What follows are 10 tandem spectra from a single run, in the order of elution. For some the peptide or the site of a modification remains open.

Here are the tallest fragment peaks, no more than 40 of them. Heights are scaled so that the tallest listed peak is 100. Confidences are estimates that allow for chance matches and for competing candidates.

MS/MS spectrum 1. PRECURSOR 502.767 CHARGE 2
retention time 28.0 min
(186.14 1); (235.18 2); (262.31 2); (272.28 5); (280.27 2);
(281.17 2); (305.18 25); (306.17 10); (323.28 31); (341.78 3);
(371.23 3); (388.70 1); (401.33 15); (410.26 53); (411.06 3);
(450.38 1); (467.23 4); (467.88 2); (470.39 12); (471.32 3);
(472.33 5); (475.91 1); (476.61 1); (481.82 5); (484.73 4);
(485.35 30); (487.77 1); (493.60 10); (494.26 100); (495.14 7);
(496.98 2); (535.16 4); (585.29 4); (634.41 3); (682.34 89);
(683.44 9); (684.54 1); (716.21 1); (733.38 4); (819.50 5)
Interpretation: ANHPDVVPR
Conf.: 99%
Lower-ranked matches: n/a
Chemical formula: C43H69N15O13
Share of listed intensity explained: 79%
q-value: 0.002
Source protein: Phosphorylase superfamily protein (PAPYR_2358, A0ABQ8UQ64)
Location: 168-176
Precursor neutral mass: 1003.519 Da
Order not fixed by the main ion series: P8-R9
Peak labels: y2 at 272.28, b3-H2O at 305.18, b3 at 323.28, y6++ at 341.78, y3 at 371.23, y7-H2O++ at 401.33, y7++ at 410.26, y8++ at 467.23, y4 at 470.39, y4 13C at 471.32, precursor-H2O++ at 494.26, b5 at 535.16, y5 at 585.29, b6 at 634.41, y6 at 682.34, y6 13C at 683.44, b7 at 733.38, y7 at 819.50

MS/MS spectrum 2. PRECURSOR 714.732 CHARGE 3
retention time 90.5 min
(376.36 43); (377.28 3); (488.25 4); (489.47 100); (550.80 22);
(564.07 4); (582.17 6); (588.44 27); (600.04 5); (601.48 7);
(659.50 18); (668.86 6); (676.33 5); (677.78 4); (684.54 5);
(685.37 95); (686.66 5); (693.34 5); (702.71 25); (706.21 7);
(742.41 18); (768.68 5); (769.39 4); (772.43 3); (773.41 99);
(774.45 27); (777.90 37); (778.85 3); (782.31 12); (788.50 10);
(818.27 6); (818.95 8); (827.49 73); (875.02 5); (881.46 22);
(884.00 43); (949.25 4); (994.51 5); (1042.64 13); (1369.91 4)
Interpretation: (+229.16)-SNGLTAPN(+0.98)GPSQEAVIK(+229.16)
Conf.: 95%
Lower-ranked matches: n/a
Chemical formula: C87[13C]8H158N22[15N]2O31
Share of listed intensity explained: 86%
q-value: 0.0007
Source protein: Narbonolide/10-deoxymethynolide synthase PikA1 (PAPYR_8948, A0ABQ8U9J5)
Location: 3104-3120
Precursor neutral mass: 2141.174 Da
Order not fixed by the main ion series: S1-G3, P7-G9, P10-Q12
Peak labels: y1 at 376.36, y1 13C at 377.28, b3 at 488.25, y2 at 489.47, y8++ at 550.80, y3 at 588.44, b4 at 601.48, y4 at 659.50, b12-H2O++ at 668.86, b12++ at 677.78, b5-H2O at 684.54, y11++ at 685.37, b5 at 702.71, b13++ at 742.41, b6 at 773.41, b6 13C at 774.45, b14++ at 777.90, y5 at 788.50, b15++ at 827.49, b16-H2O++ at 875.02, b16++ at 884.00, b9 at 1042.64, y11 at 1369.91

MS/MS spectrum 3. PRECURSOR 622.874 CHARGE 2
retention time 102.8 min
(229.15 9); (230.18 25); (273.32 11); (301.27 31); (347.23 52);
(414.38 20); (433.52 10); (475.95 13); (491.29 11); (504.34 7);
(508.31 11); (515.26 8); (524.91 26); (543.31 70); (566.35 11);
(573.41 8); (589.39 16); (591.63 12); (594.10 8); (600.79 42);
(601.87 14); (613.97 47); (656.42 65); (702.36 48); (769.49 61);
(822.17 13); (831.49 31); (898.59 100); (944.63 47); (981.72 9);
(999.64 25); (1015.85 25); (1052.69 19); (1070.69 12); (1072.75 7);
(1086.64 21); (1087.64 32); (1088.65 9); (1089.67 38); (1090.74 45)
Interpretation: (+229.16)-ALEILQ(+0.98)TAR
Conf.: 99%
Lower-ranked matches: n/a
Chemical formula: C52[13C]4H98N13[15N]O17
Share of listed intensity explained: 63%
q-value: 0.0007
Source protein: Nucleolar protein 56 (PAPYR_10545, A0ABQ8UBD6)
Location: 1056-1064
Precursor neutral mass: 1243.733 Da
Order not fixed by the main ion series: none
Peak labels: y2-NH3 at 229.15, a1 at 273.32, b1 at 301.27, y3 at 347.23, b2 at 414.38, a3 at 515.26, b3 at 543.31, y5 at 589.39, precursor-H2O++ at 613.97, b4 at 656.42, y6 at 702.36, b5 at 769.49, y7 at 831.49, b6 at 898.59, y8 at 944.63, b7 at 999.64, b8-H2O at 1052.69, b8 at 1070.69

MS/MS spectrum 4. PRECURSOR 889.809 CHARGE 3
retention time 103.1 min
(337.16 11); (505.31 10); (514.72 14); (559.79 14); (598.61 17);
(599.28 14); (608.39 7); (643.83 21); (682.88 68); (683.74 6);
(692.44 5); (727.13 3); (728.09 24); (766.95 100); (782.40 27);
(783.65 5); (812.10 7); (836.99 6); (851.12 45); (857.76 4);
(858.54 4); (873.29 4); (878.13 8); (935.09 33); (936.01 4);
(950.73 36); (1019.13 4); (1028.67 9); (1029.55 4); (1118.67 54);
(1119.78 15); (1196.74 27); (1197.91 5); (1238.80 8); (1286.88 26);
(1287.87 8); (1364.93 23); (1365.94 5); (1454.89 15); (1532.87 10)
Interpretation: (+229.16)-TPADPAPAPAPAPAPAPPVTAADM(+15.99)AR via the M+1 peak
Conf.: 60%
Lower-ranked matches: something else - 40%
Precursor neutral mass: 2666.405 Da (M+1 peak)
Peak labels: b10++ at 559.79, b11++ at 608.39, b13++ at 692.44, b14++ at 728.09, b6 at 782.40, b16++ at 812.10, b8 at 950.73, b10 at 1118.67, b10 13C at 1119.78, b12 at 1286.88, b12 13C at 1287.87, b14 at 1454.89

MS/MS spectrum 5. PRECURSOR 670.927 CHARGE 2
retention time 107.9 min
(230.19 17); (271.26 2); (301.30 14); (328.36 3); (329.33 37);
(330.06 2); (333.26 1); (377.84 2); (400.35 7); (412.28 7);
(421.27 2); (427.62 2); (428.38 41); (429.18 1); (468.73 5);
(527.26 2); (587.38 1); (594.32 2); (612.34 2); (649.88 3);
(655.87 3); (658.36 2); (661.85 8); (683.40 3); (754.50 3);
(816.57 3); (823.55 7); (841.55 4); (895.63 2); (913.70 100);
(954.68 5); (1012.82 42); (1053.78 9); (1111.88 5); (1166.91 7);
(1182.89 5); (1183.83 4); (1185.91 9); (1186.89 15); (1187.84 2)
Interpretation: (+229.16)-VVPSAASLVIR
Conf.: 99%
Lower-ranked matches: n/a
Chemical formula: C58[13C]4H110N15[15N]O16
Share of listed intensity explained: 76%
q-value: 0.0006
Source protein: 60S ribosomal protein L12-A (PAPYR_9600, A0ABQ8UAS1)
Location: 73-83
Precursor neutral mass: 1339.839 Da
Order not fixed by the main ion series: S4-A5
Peak labels: y2-NH3 at 271.26, a1 at 301.30, b1 at 329.33, y6++ at 330.06, a2 at 400.35, b2 at 428.38, b2 13C at 429.18, y6 at 658.36, precursor-H2O++ at 661.85, b5 at 683.40, b6 at 754.50, y8 at 816.57, b7-H2O at 823.55, b7 at 841.55, y9-H2O at 895.63, y9 at 913.70, b8 at 954.68, y10 at 1012.82, b9 at 1053.78, b10 at 1166.91

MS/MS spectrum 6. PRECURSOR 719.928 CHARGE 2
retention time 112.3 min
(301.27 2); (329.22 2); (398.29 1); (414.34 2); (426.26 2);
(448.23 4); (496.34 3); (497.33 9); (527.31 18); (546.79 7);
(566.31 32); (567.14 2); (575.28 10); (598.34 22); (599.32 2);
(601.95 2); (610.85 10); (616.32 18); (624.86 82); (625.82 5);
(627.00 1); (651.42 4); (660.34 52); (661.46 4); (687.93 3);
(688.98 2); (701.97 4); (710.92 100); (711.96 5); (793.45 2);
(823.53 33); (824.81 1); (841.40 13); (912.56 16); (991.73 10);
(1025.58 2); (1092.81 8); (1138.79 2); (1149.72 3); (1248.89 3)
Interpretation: (+229.16)-ALLAPQPATGVAT
Conf.: 99%
Lower-ranked matches: n/a
Chemical formula: C62[13C]4H112N15[15N]O19
Share of listed intensity explained: 51%
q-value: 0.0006
Source protein: RING-type domain-containing protein (PAPYR_6404, A0ABQ8UFE7)
Location: 550-562
Precursor neutral mass: 1437.841 Da
Order not fixed by the main ion series: P5-Q6, P7-A8, A12-T13
Peak labels: b1 at 301.27, b2 at 414.34, y5 at 448.23, b3 at 527.31, b4 at 598.34, b4 13C at 599.32, y7 at 616.32, precursor-H2O++ at 710.92, b6 at 823.53, y9 at 841.40, y10 at 912.56, b8 at 991.73, b9 at 1092.81, b10 at 1149.72, b11 at 1248.89

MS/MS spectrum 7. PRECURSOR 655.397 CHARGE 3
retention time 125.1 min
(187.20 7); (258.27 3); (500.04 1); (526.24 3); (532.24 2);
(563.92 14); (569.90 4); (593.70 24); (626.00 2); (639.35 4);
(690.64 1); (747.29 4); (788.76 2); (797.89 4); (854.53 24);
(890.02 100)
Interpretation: (+229.16)-VETGILRPGQVITIAPA
Conf.: 90%
Lower-ranked matches: n/a
Chemical formula: C86[13C]4H155N22[15N]O25
Share of listed intensity explained: 61%
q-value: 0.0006
Precursor neutral mass: 1963.169 Da
Order not fixed by the main ion series: V1-I12, P16-A17
Peak labels: y2 at 187.20, y3 at 258.27, b12++ at 747.29, b13-H2O++ at 788.76, b13++ at 797.89, b15++ at 890.02

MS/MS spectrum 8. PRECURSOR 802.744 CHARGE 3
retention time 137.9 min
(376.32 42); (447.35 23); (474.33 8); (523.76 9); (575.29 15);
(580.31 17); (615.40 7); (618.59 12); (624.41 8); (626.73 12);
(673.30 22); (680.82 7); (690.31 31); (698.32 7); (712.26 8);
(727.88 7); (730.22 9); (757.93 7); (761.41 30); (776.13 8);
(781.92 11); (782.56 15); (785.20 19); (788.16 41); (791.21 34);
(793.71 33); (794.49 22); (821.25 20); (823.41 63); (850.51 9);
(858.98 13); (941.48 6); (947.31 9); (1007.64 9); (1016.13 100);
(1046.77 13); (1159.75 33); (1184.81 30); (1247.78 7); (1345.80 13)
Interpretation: (+229.16)-TIDTC(+57.02)PQ(+0.98)IWNWADQAK(+229.16)
Conf.: 75%
Lower-ranked matches: something else - 25%
Precursor neutral mass: 2405.210 Da
Peak labels: y1 at 376.32, y2 at 447.35, y6++ at 474.33, b7++ at 523.76, y3 at 575.29, b8++ at 580.31, y8-H2O++ at 615.40, y8++ at 624.41, b9++ or y4-NH3 at 673.30, y9++ at 680.82, y4 at 690.31, b10++ at 730.22, y5 at 761.41, y11-H2O++ at 785.20, y11++ at 793.71, b11++ at 823.41, b12++ at 858.98, y6 at 947.31, b15++ at 1016.13, b7 at 1046.77, b8 at 1159.75, y8 at 1247.78, b9 at 1345.80

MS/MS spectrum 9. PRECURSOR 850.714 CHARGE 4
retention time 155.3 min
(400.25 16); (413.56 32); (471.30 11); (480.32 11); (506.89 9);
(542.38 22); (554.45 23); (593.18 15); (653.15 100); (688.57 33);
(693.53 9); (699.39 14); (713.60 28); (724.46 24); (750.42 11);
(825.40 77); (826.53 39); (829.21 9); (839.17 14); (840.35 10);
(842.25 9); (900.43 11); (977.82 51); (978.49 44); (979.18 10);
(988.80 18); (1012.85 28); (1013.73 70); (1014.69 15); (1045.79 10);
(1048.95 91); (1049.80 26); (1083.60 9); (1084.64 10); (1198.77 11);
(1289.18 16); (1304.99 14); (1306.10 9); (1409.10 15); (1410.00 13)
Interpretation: (+229.16)-TIVEQVIATQIEAEQAAAPTPALPEGAAPAGR
Conf.: 90%
Lower-ranked matches: n/a
Chemical formula: C146[13C]4H248N39[15N]O49
Share of listed intensity explained: 56%
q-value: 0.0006
Source protein: RNA cytidine acetyltransferase (PAPYR_795, A0ABQ8UV75)
Location: 283-314
Precursor neutral mass: 3398.827 Da
Order not fixed by the main ion series: T1-A8, T9-I11, E12-A16, P19-L23, P24-G26, P29-R32
Peak labels: y4 at 400.25, y9++ at 413.56, y5 at 471.30, y6 at 542.38, y14++ at 653.15, y15++ at 688.57, b11++ at 713.60, y17-H2O++ at 750.42, y9 at 825.40, y9 13C at 826.53, b16++ at 977.82, y21-H2O++ at 979.18, b18++ at 1048.95, b8 at 1083.60, y14 at 1304.99, y14 13C at 1306.10

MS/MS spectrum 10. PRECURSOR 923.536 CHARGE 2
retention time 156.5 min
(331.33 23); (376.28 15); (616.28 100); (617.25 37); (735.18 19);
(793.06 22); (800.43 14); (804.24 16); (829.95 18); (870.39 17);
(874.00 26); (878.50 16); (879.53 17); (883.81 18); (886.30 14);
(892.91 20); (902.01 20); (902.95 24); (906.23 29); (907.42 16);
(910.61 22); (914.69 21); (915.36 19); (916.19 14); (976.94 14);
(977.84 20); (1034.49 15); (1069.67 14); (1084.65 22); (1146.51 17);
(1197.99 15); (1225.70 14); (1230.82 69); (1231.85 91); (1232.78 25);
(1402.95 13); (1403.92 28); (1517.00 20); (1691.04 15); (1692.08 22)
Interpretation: (+229.16)-TIGDFGGVGLVIEAIR
Conf.: 55%
Lower-ranked matches: something else - 45%
Precursor neutral mass: 1845.057 Da
Peak labels: b1 at 331.33, b4 at 616.28, b4 13C at 617.25, y8 at 870.39, precursor-H2O++ at 914.69, precursor-NH3++ at 915.36, b10 at 1146.51, y12 at 1230.82, y14 at 1402.95

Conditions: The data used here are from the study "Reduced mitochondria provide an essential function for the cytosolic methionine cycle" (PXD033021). The material is from Paratrimastix pyriformis. Recorded for this sample: material: cells; tmt channels: differential centrifugation subcellular fractions (LOPIT). Proteolytic enzyme: trypsin. The fragmentation method was CID, and the measurements were made on Orbitrap Fusion. The fragment scans are low resolution (about ±0.5 m/z).